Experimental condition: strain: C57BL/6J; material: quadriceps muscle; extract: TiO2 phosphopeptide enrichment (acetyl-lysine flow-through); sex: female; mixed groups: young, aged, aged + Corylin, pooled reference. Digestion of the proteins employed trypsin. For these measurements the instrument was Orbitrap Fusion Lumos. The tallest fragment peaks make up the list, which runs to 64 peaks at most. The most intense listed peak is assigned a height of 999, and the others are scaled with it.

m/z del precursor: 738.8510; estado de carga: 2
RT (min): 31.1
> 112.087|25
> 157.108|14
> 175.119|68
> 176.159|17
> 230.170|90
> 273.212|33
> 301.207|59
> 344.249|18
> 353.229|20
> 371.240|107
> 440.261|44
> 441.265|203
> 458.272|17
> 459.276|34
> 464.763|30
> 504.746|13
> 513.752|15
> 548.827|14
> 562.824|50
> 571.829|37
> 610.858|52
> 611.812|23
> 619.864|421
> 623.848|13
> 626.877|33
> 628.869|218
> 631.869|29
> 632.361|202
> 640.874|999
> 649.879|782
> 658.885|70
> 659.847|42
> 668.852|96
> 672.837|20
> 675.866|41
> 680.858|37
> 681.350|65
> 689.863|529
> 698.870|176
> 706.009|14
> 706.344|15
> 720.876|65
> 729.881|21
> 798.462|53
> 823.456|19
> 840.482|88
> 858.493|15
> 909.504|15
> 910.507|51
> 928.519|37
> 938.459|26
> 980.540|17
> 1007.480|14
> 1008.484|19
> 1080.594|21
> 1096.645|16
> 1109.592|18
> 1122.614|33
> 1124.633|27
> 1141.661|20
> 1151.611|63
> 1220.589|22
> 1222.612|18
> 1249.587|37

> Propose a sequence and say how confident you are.
- (tmt)-AAS(ph)PFRS(ph)PVR [confident, 99%]

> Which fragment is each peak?
689.86 = prec-H3PO4++, 441.27 = b_3-H3PO4, 371.24 = y_3, 230.17 = whole tag, 840.48 = y_7-H3PO4, 175.12 = y_1, 301.21 = b_1, 440.26 = y_4-H3PO4, 273.21 = a_1, 938.46 = y_7, 112.09 = immonium R-NH3, 353.23 = y_3-H2O, 1008.48 = b_7-H3PO4, 344.25 = a_2, 1007.48 = y_8-H3PO4, 157.11 = y_1-H2O, 504.75 = b_7-H3PO4++

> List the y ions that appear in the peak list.
y1, y3 and y7.

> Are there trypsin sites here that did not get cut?
Missed after R6; count 1.

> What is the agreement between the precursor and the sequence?
-1.1 ppm, based on a calculated m/z of 738.8518.